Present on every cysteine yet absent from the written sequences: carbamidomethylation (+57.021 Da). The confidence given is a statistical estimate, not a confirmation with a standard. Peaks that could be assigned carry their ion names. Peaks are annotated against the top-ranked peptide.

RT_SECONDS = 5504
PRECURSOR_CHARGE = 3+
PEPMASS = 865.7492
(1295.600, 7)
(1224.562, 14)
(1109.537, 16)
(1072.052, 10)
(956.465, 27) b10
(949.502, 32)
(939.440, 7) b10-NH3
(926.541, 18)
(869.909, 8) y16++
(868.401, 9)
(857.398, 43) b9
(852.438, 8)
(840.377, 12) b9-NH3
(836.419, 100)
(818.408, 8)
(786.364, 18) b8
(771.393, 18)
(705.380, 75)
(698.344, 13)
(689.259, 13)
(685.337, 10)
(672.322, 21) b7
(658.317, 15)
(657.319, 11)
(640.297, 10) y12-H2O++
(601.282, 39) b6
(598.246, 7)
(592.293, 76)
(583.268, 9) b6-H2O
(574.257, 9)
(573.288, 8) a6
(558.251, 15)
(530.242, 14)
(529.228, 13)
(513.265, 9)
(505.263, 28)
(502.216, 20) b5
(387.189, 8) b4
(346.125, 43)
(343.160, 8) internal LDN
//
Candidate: AEVSDVANAVLDNADCIM(ox)LSGESAK
Assignment confidence: probable
Close rivals: -
Modifications: oxidation on M18 | Formula: C105H175N29O43S2 | Monoisotopic mass: 2594.1840 Da | Intensity explained: 29% | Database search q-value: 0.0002 | Residues whose order the peaks leave open: A1-S4, L11-K25

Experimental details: Taxon: Adineta vaga. Sample details: material: whole animal soluble protein extract. Digestion: trypsin. Run on timsTOF Pro.